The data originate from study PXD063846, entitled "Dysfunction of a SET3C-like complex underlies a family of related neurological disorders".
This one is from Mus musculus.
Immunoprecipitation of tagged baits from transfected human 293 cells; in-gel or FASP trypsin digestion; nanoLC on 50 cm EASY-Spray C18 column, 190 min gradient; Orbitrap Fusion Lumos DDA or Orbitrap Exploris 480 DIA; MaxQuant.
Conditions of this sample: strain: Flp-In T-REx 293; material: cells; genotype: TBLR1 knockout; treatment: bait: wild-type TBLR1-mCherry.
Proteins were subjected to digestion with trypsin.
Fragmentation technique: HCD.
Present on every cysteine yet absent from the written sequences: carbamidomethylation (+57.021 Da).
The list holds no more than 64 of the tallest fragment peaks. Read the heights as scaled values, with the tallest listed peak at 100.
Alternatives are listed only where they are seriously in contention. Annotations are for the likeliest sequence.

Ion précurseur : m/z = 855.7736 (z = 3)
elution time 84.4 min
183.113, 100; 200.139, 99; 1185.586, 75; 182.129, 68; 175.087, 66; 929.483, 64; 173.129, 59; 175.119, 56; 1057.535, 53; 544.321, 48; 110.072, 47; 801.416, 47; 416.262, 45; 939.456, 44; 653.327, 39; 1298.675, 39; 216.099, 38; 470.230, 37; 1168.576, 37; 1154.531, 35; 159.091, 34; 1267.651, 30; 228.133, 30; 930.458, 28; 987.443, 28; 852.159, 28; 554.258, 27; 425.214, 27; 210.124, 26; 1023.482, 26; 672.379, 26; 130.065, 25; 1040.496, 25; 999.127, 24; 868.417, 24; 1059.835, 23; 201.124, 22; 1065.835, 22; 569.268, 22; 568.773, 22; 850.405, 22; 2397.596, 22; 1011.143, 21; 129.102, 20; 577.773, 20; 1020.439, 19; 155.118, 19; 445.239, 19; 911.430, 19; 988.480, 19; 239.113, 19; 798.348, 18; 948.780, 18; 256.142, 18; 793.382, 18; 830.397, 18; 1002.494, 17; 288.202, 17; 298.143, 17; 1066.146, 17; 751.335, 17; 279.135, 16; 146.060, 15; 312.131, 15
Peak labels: 175.12: y(1) +R | 288.20: y(2) +L | 416.26: y(3) +Q | 544.32: y(4) +Q | 672.38: y(5) +Q | 801.42: y(6) +Q[Deamidated] | 929.48: y(7) +Q | 1057.54: y(8) +Q | 1185.59: y(9) +Q | 1298.68: y(10) +L | 312.13: b(3) +SSH | 425.21: b(4) +L | 554.26: b(5) +E | 653.33: b(6) +V | 868.42: b(8) +SQ | 939.46: b(9) +A | 470.23: b(9)^2 | 1154.53: b(11) +SQ | 577.77: b(11)^2 | 1168.58: y(9)-NH3 | 850.41: b(8)-H2O | 568.77: b(11)-H2O^2 | 569.27: b(11)-NH3^2 | 1002.49: b(18)-H2O^2 | 216.10: internal SQ | 110.07: Imm-H
Top candidate: SSHLEVSQASQLLQQQQ[Deamidated]QQQLR
Reliability: highly likely
Other candidates: none in contention
PTMs: deamidation on Q17; Precursor mass error: +1.8 ppm; Bonds covered: 17 of 21; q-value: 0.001; Protein match: Nuclear receptor corepressor 1 (Ncor1, Q60974); Protein positions: 45-66; Measured neutral mass: 2564.299 Da